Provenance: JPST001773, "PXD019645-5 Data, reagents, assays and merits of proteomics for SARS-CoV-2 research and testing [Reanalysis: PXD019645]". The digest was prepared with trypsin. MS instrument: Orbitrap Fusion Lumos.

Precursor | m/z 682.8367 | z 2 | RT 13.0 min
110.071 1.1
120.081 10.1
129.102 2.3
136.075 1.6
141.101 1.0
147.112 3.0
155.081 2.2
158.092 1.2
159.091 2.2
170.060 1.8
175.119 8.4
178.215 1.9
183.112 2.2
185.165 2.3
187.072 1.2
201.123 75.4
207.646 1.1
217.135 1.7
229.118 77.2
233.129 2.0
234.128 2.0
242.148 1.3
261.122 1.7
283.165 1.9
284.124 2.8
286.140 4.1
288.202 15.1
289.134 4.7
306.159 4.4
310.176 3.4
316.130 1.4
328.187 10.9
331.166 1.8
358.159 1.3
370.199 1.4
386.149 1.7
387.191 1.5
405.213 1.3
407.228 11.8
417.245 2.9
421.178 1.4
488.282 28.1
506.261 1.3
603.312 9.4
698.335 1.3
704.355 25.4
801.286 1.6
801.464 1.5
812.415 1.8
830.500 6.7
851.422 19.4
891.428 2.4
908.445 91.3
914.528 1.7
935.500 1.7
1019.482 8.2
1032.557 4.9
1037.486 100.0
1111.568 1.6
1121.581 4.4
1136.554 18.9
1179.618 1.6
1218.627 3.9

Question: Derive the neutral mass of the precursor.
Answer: 1363.659 Da [(m/z − 1.00728) × 2].

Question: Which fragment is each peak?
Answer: 1037.49 (y9), 908.45 (y8), 229.12 (b2), 201.12 (a2), 488.28 (y4), 704.36 (y6), 851.42 (y7), 1136.55 (y10), 288.20 (y2), 328.19 (b3), 120.08 (imm F), 603.31 (y5), 175.12 (y1), 1019.48 (y9-H2O), 286.14 (internal VEG), 310.18 (b3-H2O), 417.25 (y3), 187.07 (internal EG), 158.09 (y1-NH3)

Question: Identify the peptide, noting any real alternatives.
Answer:
1) DLVEGFTDAEIR - 99%

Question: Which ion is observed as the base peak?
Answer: Identity of m/z 1037.486: y9 - the last 9 residues (EGFTDAEIR), charge 1+.

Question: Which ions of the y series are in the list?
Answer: y1, y2, y3, y4, y5, y6, y7, y8, y9 and y10.